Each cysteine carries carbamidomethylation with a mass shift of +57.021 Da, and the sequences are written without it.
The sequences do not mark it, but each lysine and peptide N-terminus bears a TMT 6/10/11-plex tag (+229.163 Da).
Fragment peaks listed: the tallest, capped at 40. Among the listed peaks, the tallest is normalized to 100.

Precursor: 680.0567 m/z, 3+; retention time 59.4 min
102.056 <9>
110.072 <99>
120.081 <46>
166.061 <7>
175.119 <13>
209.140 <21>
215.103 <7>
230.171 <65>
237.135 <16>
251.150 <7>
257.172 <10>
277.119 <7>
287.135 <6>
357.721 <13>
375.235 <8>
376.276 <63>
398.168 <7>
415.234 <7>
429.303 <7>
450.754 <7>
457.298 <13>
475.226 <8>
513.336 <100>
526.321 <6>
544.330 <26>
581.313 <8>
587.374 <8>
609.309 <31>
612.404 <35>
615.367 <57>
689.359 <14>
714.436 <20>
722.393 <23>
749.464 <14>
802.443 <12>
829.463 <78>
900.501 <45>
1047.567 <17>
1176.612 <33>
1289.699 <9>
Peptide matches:
1. GGLSAVDAFEIHVHK (confidence 99%)
Chemical formula: C87[13C]8H150N22[15N]2O25 | Theoretical neutral mass: 2037.1413 Da | Backbone bonds with an ion: 12 of 14 | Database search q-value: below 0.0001 | Precursor neutral mass: 2037.148 Da | Order not fixed by the main ion series: G1-L3
Fragment assignments: 376.276 [y1 +K] | 513.336 [y2 +H] | 257.172 [y2++] | 612.404 [y3 +V] | 749.464 [y4 +H] | 375.235 [y4++] | 457.298 [b3 +GGL] | 544.330 [b4 +S] | 615.367 [b5 +A] | 714.436 [b6 +V] | 829.463 [b7 +D] | 900.501 [b8 +A] | 1047.567 [b9 +F] | 1176.612 [b10 +E] | 1289.699 [b11 +I] | 526.321 [b4-H2O] | 429.303 [a3] | 587.374 [a5] | 209.140 [int HV-CO] | 215.103 [int VD] | 237.135 [int HV] | 251.150 [int IH] | 277.119 [int FE] | 102.056 [immonium E] | 110.072 [immonium H] | 120.081 [immonium F] | 230.171 [whole tag]

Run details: This one is from Mus musculus. Experimental condition: material: skeletal muscle. Proteins were subjected to digestion with trypsin. Tandem mass spectra were obtained on Q Exactive HF.